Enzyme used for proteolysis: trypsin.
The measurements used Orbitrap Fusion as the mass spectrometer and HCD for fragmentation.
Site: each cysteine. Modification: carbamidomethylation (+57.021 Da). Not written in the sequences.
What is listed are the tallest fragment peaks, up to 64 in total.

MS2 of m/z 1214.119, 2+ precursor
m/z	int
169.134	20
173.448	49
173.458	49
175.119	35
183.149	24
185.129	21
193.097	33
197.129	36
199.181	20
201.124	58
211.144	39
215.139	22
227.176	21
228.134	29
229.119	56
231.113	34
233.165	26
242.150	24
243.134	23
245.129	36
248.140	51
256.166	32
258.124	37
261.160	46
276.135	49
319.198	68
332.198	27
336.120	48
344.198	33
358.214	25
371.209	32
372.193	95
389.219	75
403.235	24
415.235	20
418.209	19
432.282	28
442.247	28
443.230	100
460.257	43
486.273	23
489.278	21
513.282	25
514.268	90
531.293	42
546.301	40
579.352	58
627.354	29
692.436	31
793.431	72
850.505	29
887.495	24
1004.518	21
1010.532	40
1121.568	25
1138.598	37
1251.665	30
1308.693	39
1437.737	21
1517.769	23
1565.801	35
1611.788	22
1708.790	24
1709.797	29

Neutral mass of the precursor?
Applying (m/z − 1.00728) × 2 yields 2426.223 Da.

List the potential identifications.
QFLAALAM(+15.99)GAEGIQCGTIFLTAK
Estimated probability: 90%

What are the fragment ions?
319.20 [y_3] | 432.28 [y_4] | 579.35 [y_5] | 692.44 [y_6] | 850.51 [y_8] | 1010.53 [y_9] | 1138.60 [y_10] | 1308.69 [y_12] | 1437.74 [y_13] | 1565.80 [y_15] | 276.14 [b_2] | 389.22 [b_3] | 460.26 [b_4] | 531.29 [b_5] | 201.12 [y_2-NH3] | 1121.57 [y_10-NH3] | 258.12 [b_2-H2O] | 371.21 [b_3-H2O] | 372.19 [b_3-NH3] | 442.25 [b_4-H2O] | 443.23 [b_4-NH3] | 513.28 [b_5-H2O] | 514.27 [b_5-NH3] | 627.35 [b_6-NH3] | 248.14 [a_2] | 185.13 [int LA] | 197.13 [int TI-H2O] | 215.14 [int TI] | 233.17 [int FL-CO] | 242.15 [int IQ] | 256.17 [int LAA] | 261.16 [int FL] | 332.20 [int FLA] | 403.24 [int FLAA]

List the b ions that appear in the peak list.
b2, b3, b4 and b5.

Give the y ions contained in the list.
y3, y4, y5, y6, y8, y9, y10, y12, y13 and y15.

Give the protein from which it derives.
Putative enoyl-[acyl-carrier-protein] reductase II (fabI, D5RC53), residues 177 to 199.